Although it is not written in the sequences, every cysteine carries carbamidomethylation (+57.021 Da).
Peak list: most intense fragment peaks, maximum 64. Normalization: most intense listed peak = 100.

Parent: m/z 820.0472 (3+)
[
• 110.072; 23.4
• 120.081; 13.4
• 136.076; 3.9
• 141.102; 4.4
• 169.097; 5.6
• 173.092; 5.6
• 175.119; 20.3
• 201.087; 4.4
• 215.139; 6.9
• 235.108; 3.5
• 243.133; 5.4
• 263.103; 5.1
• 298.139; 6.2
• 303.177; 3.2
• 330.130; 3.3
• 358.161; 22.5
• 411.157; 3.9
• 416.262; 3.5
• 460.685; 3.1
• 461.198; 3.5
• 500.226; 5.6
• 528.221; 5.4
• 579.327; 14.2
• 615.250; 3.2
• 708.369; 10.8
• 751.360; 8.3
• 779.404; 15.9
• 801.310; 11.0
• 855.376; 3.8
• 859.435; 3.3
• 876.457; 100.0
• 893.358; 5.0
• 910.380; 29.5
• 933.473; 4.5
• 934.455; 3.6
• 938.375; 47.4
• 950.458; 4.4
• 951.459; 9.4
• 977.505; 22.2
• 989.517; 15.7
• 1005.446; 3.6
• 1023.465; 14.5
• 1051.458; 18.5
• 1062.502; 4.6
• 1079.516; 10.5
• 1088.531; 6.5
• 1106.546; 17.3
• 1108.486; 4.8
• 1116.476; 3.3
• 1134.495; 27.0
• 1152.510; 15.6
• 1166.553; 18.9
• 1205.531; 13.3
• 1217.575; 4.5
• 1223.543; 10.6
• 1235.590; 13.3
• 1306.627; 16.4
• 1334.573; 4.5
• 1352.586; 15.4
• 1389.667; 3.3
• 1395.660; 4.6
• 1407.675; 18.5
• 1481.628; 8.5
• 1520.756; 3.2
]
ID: FDQHSGEHLTAEETPAEYLQR [0.99]
Chemical formula: C106H156N30O38; Monoisotopic mass: 2457.1197 Da; Precursor mass error: +0.0 ppm; Matched intensity: 81%; Cleavages seen: 17 of 20; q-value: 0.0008; Precursor neutral mass: 2457.120 Da
Peak labels: {"imm. H": 110.07, "imm. F": 120.08, "imm. Y": 136.08, "int(PA-CO)": 141.10, "int(PA)": 169.10, "int(TA)": 173.09, "y1": 175.12, "int(AE)": 201.09, "int(LT)": 215.14, "a2": 235.11, "b2": 263.10, "int(PAE)": 298.14, "y2": 303.18, "int(AEE)": 330.13, "y3": 416.26, "b8-H2O++": 460.69, "a4": 500.23, "b4": 528.22, "y4": 579.33, "b5": 615.25, "y5": 708.37, "y6": 779.40, "b7": 801.31, "y7-NH3": 859.44, "y7": 876.46, "a8": 910.38, "b8": 938.38, "y8": 977.51, "a9": 1023.47, "b9": 1051.46, "y9-H2O": 1088.53, "y9": 1106.55, "b10-H2O": 1134.50, "b10": 1152.51, "b11-H2O": 1205.53, "y10-H2O": 1217.58, "b11": 1223.54, "y10": 1235.59, "y11": 1306.63, "b12-H2O": 1334.57, "b12": 1352.59, "y12-H2O": 1389.67, "y12": 1407.68, "b13": 1481.63, "y13": 1520.76}

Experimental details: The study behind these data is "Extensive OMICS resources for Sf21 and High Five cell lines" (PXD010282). The study covers Spodoptera frugiperda and Trichoplusia ni. Experimental condition: strain: Sf21; material: cells; extract: tryptic peptides, high pH reversed-phase prefractionated; method: MaxQuant Andromeda peak list, HCD FTMS. The peptides come from proteins digested with trypsin. Peaks come from MaxQuant's processed lists, in which most multiply charged fragments are given as 1+.